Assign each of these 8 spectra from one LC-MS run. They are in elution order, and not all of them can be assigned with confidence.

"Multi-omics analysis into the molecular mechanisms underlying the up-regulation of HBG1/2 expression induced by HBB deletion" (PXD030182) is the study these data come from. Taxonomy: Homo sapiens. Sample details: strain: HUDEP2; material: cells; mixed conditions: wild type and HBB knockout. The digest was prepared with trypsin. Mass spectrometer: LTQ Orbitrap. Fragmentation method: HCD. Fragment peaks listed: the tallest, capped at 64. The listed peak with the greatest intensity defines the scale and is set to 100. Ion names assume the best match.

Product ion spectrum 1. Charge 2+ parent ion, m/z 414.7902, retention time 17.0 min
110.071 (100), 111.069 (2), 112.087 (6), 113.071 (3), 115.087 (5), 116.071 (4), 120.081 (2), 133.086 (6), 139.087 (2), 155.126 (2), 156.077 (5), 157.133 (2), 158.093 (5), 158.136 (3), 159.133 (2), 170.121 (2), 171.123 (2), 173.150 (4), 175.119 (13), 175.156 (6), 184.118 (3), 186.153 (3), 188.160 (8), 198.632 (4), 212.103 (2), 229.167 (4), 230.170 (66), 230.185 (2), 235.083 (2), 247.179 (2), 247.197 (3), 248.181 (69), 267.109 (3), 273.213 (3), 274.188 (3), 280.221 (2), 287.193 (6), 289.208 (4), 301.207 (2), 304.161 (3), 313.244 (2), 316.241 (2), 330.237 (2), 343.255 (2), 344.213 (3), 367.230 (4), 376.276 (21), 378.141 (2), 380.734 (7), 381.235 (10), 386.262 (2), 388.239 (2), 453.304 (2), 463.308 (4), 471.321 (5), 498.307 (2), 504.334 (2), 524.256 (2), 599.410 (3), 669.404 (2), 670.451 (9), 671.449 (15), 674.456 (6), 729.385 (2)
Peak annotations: none
Possible peptides: unidentified

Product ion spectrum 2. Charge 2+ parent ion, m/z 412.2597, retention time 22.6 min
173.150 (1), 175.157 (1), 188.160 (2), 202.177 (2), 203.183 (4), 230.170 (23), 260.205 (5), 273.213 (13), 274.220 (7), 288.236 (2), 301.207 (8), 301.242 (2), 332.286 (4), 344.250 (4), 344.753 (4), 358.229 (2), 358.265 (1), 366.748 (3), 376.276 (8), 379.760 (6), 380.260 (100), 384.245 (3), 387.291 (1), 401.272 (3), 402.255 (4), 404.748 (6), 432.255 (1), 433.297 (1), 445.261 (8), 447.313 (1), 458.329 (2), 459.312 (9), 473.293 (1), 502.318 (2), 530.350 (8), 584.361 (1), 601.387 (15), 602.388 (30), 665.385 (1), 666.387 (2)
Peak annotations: none
Possible peptides: not identified

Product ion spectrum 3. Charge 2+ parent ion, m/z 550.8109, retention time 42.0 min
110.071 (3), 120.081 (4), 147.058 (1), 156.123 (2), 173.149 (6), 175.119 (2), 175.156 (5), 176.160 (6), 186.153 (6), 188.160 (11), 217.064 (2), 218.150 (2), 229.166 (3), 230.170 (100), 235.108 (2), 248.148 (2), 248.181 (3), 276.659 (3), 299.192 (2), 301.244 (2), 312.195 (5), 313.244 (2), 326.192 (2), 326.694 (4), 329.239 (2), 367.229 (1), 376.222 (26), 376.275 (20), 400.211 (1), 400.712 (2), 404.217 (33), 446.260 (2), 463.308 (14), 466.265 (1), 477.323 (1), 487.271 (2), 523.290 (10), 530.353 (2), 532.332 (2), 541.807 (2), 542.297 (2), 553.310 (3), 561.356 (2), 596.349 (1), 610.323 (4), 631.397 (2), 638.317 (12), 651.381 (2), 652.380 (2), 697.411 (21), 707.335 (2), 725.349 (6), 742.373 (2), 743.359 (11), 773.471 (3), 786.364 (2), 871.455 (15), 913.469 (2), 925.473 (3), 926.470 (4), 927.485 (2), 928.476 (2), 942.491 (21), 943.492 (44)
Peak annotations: none
Possible peptides: no confident match

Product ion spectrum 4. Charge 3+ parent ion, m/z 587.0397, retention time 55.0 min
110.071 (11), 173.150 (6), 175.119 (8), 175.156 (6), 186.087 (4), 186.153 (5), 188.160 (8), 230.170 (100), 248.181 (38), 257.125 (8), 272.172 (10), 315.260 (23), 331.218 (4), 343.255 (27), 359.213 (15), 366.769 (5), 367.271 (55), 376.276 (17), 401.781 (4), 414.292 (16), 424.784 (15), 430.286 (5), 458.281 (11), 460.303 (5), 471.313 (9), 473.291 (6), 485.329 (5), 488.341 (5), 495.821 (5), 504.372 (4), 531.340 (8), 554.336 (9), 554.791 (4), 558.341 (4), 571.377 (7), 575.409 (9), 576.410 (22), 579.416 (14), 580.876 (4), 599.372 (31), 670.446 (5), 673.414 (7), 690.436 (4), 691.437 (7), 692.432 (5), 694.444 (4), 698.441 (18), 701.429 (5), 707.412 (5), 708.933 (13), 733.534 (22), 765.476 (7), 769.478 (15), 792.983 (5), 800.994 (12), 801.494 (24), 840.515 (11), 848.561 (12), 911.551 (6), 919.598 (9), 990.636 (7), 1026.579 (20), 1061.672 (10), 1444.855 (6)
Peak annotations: none
Possible peptides: no peptide assigned

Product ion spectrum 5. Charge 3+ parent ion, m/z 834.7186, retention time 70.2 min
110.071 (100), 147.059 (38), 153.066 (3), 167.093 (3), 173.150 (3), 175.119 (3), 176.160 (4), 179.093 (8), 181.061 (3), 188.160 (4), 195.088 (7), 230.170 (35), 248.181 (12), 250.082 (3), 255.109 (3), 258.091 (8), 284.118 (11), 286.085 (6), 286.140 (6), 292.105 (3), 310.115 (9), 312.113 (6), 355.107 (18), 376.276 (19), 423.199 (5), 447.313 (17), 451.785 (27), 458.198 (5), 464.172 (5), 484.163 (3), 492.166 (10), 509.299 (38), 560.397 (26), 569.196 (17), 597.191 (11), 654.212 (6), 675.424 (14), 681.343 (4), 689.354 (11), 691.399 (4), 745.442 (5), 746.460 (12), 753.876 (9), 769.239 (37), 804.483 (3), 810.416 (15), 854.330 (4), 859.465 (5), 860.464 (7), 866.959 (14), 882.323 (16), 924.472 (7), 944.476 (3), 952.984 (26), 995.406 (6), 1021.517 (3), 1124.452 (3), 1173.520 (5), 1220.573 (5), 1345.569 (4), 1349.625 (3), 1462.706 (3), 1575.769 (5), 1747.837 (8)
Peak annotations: none
Possible peptides: not identified

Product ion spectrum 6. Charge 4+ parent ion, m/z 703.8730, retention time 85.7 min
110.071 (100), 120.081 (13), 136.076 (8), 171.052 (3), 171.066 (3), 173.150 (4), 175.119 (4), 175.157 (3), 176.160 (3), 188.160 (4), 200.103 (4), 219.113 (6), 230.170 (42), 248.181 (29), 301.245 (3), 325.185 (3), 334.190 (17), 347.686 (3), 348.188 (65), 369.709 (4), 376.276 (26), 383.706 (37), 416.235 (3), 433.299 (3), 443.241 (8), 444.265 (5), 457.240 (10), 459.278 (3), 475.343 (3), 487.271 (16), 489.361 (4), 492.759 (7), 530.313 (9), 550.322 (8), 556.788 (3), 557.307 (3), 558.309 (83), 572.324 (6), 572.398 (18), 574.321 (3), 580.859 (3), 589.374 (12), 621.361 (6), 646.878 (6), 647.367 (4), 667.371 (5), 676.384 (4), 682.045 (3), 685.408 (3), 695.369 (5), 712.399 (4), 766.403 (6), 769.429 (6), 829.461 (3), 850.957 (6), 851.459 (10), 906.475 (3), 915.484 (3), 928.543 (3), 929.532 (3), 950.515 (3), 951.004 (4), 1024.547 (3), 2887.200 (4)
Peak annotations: none
Possible peptides: unidentified

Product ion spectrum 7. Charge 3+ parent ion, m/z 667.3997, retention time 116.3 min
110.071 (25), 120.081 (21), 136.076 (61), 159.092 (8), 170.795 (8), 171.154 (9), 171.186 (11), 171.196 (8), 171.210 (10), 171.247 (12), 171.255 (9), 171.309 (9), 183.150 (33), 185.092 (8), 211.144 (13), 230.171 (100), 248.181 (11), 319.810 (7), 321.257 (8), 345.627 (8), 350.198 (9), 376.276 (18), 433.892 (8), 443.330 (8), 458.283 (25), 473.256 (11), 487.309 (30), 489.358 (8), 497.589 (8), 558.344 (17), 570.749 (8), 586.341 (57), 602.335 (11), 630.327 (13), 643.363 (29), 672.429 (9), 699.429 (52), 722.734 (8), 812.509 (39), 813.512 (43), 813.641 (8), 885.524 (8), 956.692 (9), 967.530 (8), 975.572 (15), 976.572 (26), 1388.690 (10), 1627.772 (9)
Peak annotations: none
Possible peptides: unidentified

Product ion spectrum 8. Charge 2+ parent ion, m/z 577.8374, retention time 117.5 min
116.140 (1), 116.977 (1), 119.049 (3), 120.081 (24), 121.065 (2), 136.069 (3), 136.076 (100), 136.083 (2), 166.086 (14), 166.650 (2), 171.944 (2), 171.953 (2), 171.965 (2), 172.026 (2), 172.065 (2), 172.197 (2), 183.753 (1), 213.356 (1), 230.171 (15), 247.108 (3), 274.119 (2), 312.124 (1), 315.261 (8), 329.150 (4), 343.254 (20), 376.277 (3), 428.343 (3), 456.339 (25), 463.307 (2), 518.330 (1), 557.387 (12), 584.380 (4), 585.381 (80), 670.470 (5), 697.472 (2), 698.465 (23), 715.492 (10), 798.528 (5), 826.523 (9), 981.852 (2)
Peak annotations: none
Possible peptides: unknown